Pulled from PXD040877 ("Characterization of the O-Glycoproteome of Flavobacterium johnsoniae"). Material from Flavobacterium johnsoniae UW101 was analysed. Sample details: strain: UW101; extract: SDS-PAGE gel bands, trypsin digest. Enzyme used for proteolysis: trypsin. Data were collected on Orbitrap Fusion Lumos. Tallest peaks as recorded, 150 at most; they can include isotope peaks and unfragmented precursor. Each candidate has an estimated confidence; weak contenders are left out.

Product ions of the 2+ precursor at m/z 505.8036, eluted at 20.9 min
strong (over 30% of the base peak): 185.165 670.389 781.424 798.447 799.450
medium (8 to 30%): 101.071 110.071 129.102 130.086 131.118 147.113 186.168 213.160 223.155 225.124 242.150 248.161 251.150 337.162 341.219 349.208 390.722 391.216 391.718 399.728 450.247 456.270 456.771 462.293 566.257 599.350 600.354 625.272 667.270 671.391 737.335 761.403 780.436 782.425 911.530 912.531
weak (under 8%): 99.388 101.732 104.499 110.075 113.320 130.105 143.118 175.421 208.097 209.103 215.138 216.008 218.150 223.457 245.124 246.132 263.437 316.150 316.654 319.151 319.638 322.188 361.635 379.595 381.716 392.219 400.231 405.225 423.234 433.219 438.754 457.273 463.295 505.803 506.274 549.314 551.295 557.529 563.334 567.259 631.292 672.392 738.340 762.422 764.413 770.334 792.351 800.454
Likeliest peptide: VLQAHLTTK 0.99
Modifications: none; Mass error: +0.6 ppm; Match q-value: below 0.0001; From protein: Secretion system C-terminal sorting domain-containing protein (Fjoh_0547, A5FMH8); Order taken from the database: none
Ions assigned: 147.113 y1 | 248.161 y2 | 349.208 y3 | 462.293 y4 | 599.350 y5 | 670.389 y6 | 798.447 y7 | 399.728 y7^2+ | 911.530 y8 | 456.270 y8^2+ | 213.160 b2 | 341.219 b3 | 549.314 b5 | 129.102 y1-18 | 130.086 y1-17 | 780.436 y7-18 | 781.424 y7-17 | 390.722 y7-18^2+ | 391.216 y7-17^2+ | 185.165 a2 | 505.803 precursor^2+ | 209.103 internal AH | 215.138 internal LT | 223.155 internal HL-28 | 242.150 internal LQ | 251.150 internal HL | 322.188 internal AHL | 337.162 internal QAH | 423.234 internal AHLT | 450.247 internal LQAH | 101.071 immonium Q | 110.071 immonium H | 130.105 y1-18 isotope | 186.168 a2 isotope | 391.718 y7-17^2+ isotope | 392.219 y7-17^2+ 2nd isotope | 400.231 y7^2+ isotope | 456.771 y8^2+ isotope | 457.273 y8^2+ 2nd isotope | 463.295 y4 isotope | 600.354 y5 isotope | 671.391 y6 isotope | 672.392 y6 2nd isotope | 782.425 y7-17 isotope | 799.450 y7 isotope | 800.454 y7 2nd isotope | 912.531 y8 isotope